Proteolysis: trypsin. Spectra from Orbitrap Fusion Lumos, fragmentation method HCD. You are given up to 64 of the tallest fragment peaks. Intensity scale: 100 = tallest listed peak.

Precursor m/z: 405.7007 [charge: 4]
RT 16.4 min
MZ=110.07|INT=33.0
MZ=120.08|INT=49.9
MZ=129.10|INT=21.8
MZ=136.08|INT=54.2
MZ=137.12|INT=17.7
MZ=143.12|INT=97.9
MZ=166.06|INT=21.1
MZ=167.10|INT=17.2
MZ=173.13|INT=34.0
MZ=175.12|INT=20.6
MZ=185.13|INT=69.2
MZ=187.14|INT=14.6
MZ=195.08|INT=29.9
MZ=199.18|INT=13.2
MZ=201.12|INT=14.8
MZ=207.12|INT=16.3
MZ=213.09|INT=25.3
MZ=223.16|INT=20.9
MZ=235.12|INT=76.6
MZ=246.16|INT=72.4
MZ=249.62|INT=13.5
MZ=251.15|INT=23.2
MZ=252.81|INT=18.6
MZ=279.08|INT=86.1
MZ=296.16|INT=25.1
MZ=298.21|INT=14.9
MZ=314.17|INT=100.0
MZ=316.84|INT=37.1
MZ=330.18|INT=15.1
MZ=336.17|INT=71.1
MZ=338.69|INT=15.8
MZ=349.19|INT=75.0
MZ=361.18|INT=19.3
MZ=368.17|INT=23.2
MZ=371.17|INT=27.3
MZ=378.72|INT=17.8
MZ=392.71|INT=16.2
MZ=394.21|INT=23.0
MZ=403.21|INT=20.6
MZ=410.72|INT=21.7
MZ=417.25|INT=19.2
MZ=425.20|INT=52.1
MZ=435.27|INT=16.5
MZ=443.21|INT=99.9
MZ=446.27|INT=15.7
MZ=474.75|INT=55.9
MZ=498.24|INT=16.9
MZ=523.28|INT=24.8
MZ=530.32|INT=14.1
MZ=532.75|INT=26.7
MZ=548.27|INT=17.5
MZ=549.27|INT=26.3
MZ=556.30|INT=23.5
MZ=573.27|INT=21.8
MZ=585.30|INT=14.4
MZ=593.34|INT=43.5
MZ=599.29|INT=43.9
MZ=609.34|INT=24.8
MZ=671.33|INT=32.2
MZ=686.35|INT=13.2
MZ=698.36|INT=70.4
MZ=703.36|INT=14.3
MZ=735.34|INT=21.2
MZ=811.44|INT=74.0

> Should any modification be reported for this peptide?
Yes, a heavy SILAC label on K2, oxidation on M6 and a heavy SILAC label on R13.

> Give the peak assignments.
y1 (185.13), y2 (314.17), y3 (443.21), y4 (556.30), y5 (671.33), y5^2 (336.17), b6 (735.34), b6^2 (368.17), b9^2 (532.75), y2-18 (296.16), y3-18 (425.20), immonium H (110.07)

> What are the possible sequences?
NK[Label:13C(6)15N(2)]HEAM[Oxidation]ITDLEER[Label:13C(6)15N(4)] (prob. 85%); else NK[Label:13C(6)15N(2)]H[Oxidation]EAMITDLEER[Label:13C(6)15N(4)] (prob. 10%)
The site of the modification is ambiguous.

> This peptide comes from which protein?
Myosin-9 (MYH9, P35579), residues 1023 to 1035.

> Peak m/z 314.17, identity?
m/z: 314.17 | Ion: y2 | Description: the last 2 residues (ER), charge 1+

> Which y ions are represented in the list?
y1, y2, y3, y4 and y5.

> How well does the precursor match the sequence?
Error -0.2 ppm vs. calculated m/z 405.7008.